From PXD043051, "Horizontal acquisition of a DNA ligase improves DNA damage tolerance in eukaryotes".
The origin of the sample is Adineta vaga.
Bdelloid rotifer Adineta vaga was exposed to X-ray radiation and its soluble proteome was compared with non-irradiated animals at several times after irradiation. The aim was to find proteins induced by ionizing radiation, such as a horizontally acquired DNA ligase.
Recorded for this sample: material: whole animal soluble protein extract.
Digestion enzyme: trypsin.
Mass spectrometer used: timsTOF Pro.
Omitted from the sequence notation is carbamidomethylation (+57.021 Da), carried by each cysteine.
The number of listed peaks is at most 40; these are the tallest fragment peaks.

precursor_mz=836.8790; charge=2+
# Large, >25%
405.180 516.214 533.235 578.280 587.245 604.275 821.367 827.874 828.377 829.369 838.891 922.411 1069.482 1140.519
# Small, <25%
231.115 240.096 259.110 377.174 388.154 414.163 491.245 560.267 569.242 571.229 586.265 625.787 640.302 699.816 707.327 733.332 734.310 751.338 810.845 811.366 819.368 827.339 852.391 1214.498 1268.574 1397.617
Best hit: QFEQAFTNESNTEK [near certain]
Modified residues: none | Monoisotopic mass: 1671.7376 Da | Matched intensity: 79% | Bond coverage: 9 of 13 | Neutral mass: 1671.743 Da
What each peak is:
  259.110 b2-NH3
  388.154 b3-NH3
  405.180 b3
  491.245 y4
  516.214 b4-NH3
  533.235 b4
  560.267 y5-H2O
  578.280 y5
  586.265 b5-H2O
  587.245 b5-NH3
  604.275 b5
  625.787 y11-H2O++
  707.327 y6
  733.332 b6-H2O
  734.310 b6-NH3
  751.338 b6
  821.367 y7
  827.874 prec-H2O++
  828.377 prec-NH3++
  852.391 b7
  922.411 y8
  1069.482 y9
  1140.519 y10
  1268.574 y11
  1397.617 b12